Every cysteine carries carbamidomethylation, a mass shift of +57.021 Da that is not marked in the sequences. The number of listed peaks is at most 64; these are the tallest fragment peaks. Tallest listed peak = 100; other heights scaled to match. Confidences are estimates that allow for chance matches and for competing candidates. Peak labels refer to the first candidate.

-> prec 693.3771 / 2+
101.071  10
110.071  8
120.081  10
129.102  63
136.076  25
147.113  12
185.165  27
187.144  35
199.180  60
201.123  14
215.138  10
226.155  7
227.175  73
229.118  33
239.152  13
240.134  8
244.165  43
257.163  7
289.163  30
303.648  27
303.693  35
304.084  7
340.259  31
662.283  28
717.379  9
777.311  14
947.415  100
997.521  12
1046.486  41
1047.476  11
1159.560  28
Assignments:
a2: 199.180
internal-ID-CO: 201.123
b2: 227.175
internal-ID: 229.118
y2: 289.163
b3: 340.259
y6: 662.283
y7: 777.311
y9: 947.415
y10: 1046.486
y11: 1159.560
Peptide matches:
#1 LIIVGIDNSGDNR	90%
Modifications: none; Calculated monoisotopic mass: 1384.7310 Da; Mass error: +6.2 ppm; Explained intensity: 54%; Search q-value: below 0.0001; Source protein: Alpha/beta hydrolase (IGS65_001765, A0AAX1K398)

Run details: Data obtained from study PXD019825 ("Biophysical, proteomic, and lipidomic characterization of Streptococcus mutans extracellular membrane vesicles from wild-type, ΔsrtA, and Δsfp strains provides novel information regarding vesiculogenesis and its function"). Sampled organism(s): Streptococcus mutans serotype C. Conditions of this sample: material: cytoplasmic membrane; medium: Terleckyj defined medium; genotype: wild type. The digestion used trypsin. The instrument in this experiment was Q Exactive HF.